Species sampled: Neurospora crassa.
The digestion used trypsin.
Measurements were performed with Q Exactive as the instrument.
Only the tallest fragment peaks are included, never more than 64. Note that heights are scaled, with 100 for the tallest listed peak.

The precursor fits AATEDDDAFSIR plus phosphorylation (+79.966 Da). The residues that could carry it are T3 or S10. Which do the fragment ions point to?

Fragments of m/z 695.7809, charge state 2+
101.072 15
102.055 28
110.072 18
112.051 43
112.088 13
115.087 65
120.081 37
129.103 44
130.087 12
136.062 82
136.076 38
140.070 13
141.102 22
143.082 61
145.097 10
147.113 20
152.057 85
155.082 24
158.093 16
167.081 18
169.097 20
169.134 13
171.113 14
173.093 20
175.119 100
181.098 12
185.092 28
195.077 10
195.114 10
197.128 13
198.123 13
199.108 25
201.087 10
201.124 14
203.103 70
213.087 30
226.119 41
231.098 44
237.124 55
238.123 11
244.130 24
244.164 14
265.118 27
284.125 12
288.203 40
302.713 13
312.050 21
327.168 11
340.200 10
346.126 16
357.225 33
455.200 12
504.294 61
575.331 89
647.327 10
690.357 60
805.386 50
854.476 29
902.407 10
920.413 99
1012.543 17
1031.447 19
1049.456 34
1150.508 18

The location is S10: AATEDDDAFS[Phospho]IR. It is S10, and not T3, that fits b3 at 244.130 and y3 at 455.200.

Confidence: very strong
Explained peaks: [(102.055, "imm(E)"), (112.088, "imm(R-17)"), (115.087, "a2"), (120.081, "imm(F)"), (143.082, "b2"), (145.097, "int(AT-28)"), (155.082, "int(AT-18)"), (158.093, "y1-17"), (173.093, "int(AT)"), (175.119, "y1"), (203.103, "int(TE-28)"), (213.087, "int(TE-18)"), (226.119, "b3-18"), (231.098, "int(TE)"), (244.130, "b3"), (288.203, "y2"), (346.126, "int(TED)"), (357.225, "y3-98"), (455.200, "y3"), (504.294, "y4-98"), (575.331, "y5-98"), (690.357, "y6-98"), (805.386, "y7-98"), (920.413, "y8-98"), (1049.456, "y9-98"), (1150.508, "y10-98")]